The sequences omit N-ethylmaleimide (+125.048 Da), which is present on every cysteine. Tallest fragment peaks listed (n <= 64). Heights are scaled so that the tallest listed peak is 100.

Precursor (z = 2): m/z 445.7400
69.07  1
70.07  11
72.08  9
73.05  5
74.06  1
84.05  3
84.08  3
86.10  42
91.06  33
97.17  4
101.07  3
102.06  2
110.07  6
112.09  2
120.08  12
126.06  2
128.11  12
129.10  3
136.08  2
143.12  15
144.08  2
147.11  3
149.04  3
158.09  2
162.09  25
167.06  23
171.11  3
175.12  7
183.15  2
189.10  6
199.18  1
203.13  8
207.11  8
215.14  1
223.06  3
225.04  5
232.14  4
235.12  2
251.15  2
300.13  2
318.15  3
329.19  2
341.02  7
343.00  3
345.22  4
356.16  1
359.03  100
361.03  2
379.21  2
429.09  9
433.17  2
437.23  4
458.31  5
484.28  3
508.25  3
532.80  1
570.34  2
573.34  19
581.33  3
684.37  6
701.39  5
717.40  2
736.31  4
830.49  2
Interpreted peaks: no assignments
Proposed peptide: no confident match
Precursor neutral mass: 889.465 Da

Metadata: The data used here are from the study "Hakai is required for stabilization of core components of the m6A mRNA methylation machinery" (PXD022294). Species sampled: Drosophila melanogaster. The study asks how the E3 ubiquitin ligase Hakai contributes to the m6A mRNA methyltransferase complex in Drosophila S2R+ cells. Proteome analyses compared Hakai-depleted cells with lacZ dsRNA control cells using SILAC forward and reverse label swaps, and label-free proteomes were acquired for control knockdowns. The sample was digested using trypsin. Instrument = Q Exactive Plus; fragmentation = HCD.